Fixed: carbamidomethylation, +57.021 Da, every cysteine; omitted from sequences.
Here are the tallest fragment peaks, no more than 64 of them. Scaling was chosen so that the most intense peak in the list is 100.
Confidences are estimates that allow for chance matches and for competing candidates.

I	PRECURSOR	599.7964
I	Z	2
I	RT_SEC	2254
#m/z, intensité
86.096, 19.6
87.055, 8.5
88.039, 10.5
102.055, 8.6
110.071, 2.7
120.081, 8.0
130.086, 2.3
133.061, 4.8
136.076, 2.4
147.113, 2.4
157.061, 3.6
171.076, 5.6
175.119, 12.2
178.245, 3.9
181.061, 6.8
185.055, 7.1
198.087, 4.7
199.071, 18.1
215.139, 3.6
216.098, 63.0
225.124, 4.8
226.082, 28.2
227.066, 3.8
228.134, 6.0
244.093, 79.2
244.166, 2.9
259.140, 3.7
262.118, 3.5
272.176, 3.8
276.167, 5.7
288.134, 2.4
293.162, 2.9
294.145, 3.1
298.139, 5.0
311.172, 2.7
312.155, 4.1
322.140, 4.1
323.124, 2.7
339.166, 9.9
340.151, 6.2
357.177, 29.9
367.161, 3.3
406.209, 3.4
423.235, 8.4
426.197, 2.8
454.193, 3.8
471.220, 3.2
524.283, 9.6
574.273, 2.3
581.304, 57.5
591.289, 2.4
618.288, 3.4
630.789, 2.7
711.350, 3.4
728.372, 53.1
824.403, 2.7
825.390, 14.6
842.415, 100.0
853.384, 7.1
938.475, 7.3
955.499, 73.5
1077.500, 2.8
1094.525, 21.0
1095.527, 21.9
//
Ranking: {"NELNFGTFTR": "99%"}
Modifications: none; Elemental formula: C53H79N15O17; Precursor error: +0.3 ppm; Backbone bonds with an ion: 8 of 9; Measured neutral mass: 1197.578 Da; Order not shown by the fragments: N1-E2
Annotation: 175.12 -> y1; 276.17 -> y2; 423.24 -> y3; 524.28 -> y4; 581.30 -> y5; 728.37 -> y6; 842.42 -> y7; 955.50 -> y8; 244.09 -> b2; 357.18 -> b3; 471.22 -> b4; 618.29 -> b5; 259.14 -> y2-NH3; 406.21 -> y3-NH3; 711.35 -> y6-NH3; 824.40 -> y7-H2O; 825.39 -> y7-NH3; 938.48 -> y8-NH3; 226.08 -> b2-H2O; 227.07 -> b2-NH3; 339.17 -> b3-H2O; 340.15 -> b3-NH3; 454.19 -> b4-NH3; 87.06 -> a1; 216.10 -> a2; 591.29 -> p-NH3++; 228.13 -> int(LN); 262.12 -> int(NF); 86.10 -> Imm-L/I; 102.06 -> Imm-E; 120.08 -> Imm-F

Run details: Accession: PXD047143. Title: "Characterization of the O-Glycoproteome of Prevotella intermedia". This sample is of Prevotella intermedia ATCC 25611 = DSM 20706 origin. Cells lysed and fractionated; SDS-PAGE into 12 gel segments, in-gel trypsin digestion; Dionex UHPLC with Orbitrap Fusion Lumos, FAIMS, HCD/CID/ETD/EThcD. The sample: strain: ATCC 25611. Enzyme used for proteolysis: trypsin. Measured on Orbitrap Fusion Lumos.